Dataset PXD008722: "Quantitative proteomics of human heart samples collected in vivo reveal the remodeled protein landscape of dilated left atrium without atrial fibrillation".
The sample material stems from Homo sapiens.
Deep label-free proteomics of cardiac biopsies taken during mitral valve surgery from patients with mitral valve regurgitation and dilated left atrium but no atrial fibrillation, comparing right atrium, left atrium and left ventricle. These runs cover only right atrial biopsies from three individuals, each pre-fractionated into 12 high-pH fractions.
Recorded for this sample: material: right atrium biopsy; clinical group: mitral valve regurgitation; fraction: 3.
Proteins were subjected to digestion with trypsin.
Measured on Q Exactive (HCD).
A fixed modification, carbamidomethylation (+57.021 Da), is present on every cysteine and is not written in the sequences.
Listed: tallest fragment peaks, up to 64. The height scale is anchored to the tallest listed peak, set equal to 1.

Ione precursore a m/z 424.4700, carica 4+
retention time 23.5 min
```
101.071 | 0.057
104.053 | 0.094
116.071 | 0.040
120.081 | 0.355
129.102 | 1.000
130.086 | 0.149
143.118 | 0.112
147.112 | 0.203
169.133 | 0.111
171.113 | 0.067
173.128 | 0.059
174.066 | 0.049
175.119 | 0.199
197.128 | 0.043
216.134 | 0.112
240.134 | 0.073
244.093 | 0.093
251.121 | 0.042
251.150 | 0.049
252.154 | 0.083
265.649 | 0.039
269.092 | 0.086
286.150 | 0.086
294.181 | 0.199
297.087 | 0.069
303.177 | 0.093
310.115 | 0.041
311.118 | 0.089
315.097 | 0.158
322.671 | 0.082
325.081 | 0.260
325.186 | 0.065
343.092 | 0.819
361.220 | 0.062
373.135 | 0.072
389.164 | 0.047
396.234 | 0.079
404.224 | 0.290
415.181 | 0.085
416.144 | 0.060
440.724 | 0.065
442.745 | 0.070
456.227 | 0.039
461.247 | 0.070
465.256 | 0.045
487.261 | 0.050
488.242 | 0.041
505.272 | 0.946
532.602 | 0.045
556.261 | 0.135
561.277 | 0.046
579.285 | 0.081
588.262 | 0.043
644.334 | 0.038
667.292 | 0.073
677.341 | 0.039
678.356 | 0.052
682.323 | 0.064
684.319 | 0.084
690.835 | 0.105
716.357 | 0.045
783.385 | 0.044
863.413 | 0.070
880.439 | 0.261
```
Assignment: VSKNEEKPVQMMFK [confident]
Elemental formula: C74H123N19O22S2 | Calculated monoisotopic mass: 1693.8531 Da | Precursor error: -1.3 ppm | Explained intensity: 38% | Neutral mass: 1693.851 Da
Annotated peaks: y1-H2O 129.10, imm F 120.08, y7 880.44, y1 147.11, y2 294.18, y1-NH3 130.09, y4 556.26, y11++ 690.84, imm M 104.05, y5 684.32, y5-NH3 667.29, NEE internal 373.14, y7-NH3 863.41, PVQ internal 325.19, y7++ 440.72, y11-NH3++ 682.32, imm Q 101.07, y13+++ 532.60, y6 783.39, PVQM internal 456.23